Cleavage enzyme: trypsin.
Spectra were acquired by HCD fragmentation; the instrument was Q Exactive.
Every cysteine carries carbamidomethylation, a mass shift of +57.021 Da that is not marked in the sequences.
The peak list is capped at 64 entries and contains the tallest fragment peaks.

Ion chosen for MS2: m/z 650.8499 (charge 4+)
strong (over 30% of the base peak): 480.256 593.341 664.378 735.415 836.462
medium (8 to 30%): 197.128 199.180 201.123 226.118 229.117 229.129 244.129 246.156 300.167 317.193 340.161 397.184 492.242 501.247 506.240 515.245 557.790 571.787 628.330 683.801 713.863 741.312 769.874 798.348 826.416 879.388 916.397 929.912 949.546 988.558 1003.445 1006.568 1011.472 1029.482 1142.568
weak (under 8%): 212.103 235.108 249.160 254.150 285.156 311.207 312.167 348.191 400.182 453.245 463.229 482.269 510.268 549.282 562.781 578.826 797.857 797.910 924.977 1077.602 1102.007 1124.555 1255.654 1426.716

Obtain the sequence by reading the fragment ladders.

The neutral mass calculated from the precursor m/z 650.8499 and charge 4+ is 2599.370 Da.

The y ladder begins at 19.018 (water plus a proton) and is read from the C-terminus:
y2 246.156: +227.138 = a gap (could be A + R, or L/I + N, or Q + V, in either order)
y3 317.193: +71.037 = A
y4 480.256: +163.063 = Y
y5 593.341: +113.085 = L/I
y6 664.378: +71.037 = A
y7 735.415: +71.037 = A
y8 836.462: +101.047 = T
y9 949.546: +113.084 = L/I
y10 1006.568: +57.022 = G
y11 1077.602: +71.034 = A
Final y -> MH+: 1522.78 = unidentified residues

b series read N-terminus first; origin at a proton (1.007):
b? 916.397: +915.390 = unidentified residues
b? 1029.482: +113.085 = L/I
b? 1142.568: +113.086 = L/I
b? 1255.654: +113.086 = L/I
b? 1426.716: +171.062 = a gap (could be G + N, in either order)

Given the precursor mass, the b ion at 1426.716 and the y ion at 1077.602 break bonds that are 97.07 apart: P

From these steps alone: [915.390]LLL[171.062]PAGLTAALYA[227.138]. Mass does not tell L from I, so L stands for either.

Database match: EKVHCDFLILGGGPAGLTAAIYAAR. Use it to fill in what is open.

EKVHC(+57.02)DF accounts for the 915.390 gap (calc. 915.391).
GGG accounts for the 171.062 gap (calc. 171.064).
AR accounts for the 227.138 gap (calc. 227.138).
Whole peptide: calculated 2599.358 Da, measured 2599.370.

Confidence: almost certain
Ion assignments: int(GGP) 212.103; int(GPA) 226.118; y2-NH3+ 229.129; int(YA) 235.108; int(TAA) 244.129; y2+ 246.156; int(LGGG) 285.156; y3-NH3+ 300.167; y3+ 317.193; int(AIY) 348.191; y4-NH3+ 463.229; y4+ 480.256; b8-H2O++ 506.240; b8++ 515.245; b9-H2O++ 562.781; b9++ 571.787; y12-H2O++ 578.826; y5+ 593.341; b10++ 628.330; y6+ 664.378; b13++ 713.863; y7+ 735.415; b15++ 797.910; b16++ 826.416; y8+ 836.462; b7+ 916.397; b18-NH3++ 924.977; y9+ 949.546; y10-H2O+ 988.558; y10+ 1006.568; b8-H2O+ 1011.472; b8+ 1029.482; y11+ 1077.602; b9-H2O+ 1124.555; b9+ 1142.568; b10+ 1255.654; b13+ 1426.716